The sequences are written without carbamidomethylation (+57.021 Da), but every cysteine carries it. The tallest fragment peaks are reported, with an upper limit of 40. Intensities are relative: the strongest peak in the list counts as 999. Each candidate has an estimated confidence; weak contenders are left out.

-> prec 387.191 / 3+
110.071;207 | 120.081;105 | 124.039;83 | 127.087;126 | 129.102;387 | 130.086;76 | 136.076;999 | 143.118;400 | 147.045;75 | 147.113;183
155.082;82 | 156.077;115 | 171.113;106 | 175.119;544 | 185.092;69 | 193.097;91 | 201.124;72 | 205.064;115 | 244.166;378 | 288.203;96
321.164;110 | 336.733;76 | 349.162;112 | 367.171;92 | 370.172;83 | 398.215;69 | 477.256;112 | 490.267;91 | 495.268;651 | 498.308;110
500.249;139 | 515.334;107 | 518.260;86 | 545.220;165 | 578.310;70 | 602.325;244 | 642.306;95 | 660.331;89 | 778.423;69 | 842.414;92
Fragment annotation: {"y1 +K": 147.113, "y4 +GGH": 398.215, "y5 +P": 495.268, "y6 +M(+15.99)": 642.306, "y8 +SL": 842.414, "b5": 518.260, "y1-H2O": 129.102, "y1-NH3": 130.086, "y8-CH4SO": 778.423, "b5-H2O": 500.249, "a2": 193.097, "a5": 490.267, "internal PGGH": 349.162, "immonium H": 110.071, "immonium Y": 136.076}
Rank 1: YGPSLM(+15.99)PGGHK
Match probability: 99%
Alternatives: none
PTMs: oxidation on M6
Formula: C51H78N14O15S
Theoretical neutral mass: 1158.5492 Da
Backbone bonds with an ion: 5 of 10
Protein match: 6-phosphogluconate dehydrogenase, decarboxylating (pgd, F1Q883)
Organism: Danio rerio
Precursor neutral mass: 1158.551 Da
Order taken from the database: Y1-P3, S4-L5, G8-H10

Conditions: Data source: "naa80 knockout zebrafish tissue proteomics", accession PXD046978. Species: Danio rerio. Conditions of this sample: material: gut; genotype: wild type. Enzyme used for proteolysis: trypsin. Setup: Orbitrap Exploris 480, HCD.